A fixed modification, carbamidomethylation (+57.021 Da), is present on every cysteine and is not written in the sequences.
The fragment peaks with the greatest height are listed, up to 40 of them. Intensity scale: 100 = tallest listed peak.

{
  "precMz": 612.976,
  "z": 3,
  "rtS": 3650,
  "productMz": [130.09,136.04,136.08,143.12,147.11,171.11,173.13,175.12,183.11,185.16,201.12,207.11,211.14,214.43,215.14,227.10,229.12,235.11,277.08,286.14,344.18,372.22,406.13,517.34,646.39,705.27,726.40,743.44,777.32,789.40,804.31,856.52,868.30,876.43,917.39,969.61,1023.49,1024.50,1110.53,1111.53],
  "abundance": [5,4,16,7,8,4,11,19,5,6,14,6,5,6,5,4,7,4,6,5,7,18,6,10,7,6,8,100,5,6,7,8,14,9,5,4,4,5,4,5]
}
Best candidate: M(+15.99)EEVEAM(+31.99)LLPETLKR
Conf.: very likely, 90%
Runners-up: none in contention
Mods: oxidation on M1 and dioxidation on M7 | Bond coverage: 9 of 14 | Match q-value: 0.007 | Precursor neutral mass: 1835.906 Da | Order not shown by the fragments: M1-E2, V4-A6, T12-K14
Identified fragments: y1 at 175.12 | int. EV-CO at 201.12 | int. LP at 211.14 | int. TL at 215.14 | int. PE at 227.10 | int. EV at 229.12 | b2 at 277.08 | int. ETL at 344.18 | y6^2 at 372.22 | b3 at 406.13 | y4 at 517.34 | y5 at 646.39 | b6 at 705.27 | y6 at 743.44 | b7-CH4SO at 804.31 | y7 at 856.52 | b7 at 868.30 | b8-CH4SO at 917.39 | y8 at 969.61

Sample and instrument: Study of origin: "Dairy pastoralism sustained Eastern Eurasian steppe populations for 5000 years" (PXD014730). Cleavage enzyme: trypsin. Mass spectrometer: Q Exactive.